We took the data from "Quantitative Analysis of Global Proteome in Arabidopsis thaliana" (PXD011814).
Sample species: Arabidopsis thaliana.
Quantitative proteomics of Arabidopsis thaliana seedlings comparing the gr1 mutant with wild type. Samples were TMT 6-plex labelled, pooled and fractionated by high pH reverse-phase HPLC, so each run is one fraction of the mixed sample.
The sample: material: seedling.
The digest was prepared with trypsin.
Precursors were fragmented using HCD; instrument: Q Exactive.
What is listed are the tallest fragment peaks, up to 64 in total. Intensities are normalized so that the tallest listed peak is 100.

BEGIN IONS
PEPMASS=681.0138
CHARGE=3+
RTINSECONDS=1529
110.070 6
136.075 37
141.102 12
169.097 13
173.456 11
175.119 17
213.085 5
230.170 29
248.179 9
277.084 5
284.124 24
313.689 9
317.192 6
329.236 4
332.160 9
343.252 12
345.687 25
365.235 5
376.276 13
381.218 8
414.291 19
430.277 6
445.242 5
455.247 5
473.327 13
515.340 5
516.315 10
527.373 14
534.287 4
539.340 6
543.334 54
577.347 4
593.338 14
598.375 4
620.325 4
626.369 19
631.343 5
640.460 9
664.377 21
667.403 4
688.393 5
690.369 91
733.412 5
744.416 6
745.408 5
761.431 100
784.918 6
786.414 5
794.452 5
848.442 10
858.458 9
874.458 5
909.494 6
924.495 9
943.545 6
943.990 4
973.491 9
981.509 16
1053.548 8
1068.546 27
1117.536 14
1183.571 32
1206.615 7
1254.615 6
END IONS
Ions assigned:
- Imm-Y, 136.075
- internal-PA-CO, 141.102
- internal-PA, 169.097
- y1, 175.119
- whole tag, 230.170
- internal-EM[Oxidation], 277.084
- internal-PAD, 284.124
- y3, 317.192
- internal-YPA, 332.160
- b1, 343.252
- y7++, 381.218
- b2, 414.291
- y4, 430.277
- internal-PAYL, 445.242
- a3, 515.340
- b3, 543.334
- y5, 593.338
- b4-CH4SO, 626.369
- y6, 664.377
- b4, 690.369
- y7, 761.431
- b6, 858.458
- y8, 924.495
- b7, 973.491
- y9, 981.509
- y10, 1068.546
- b9, 1117.536
- y11, 1183.571
- y12, 1254.615
Candidate: [TMT6plex]-LAEM[Oxidation]PADSGYPAYLAAR [firm]
Monoisotopic mass: 2040.0189 Da | Precursor mass error: +0.3 ppm | Cleavages seen: 15 of 16 | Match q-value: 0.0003 | Observed mass: 2040.020 Da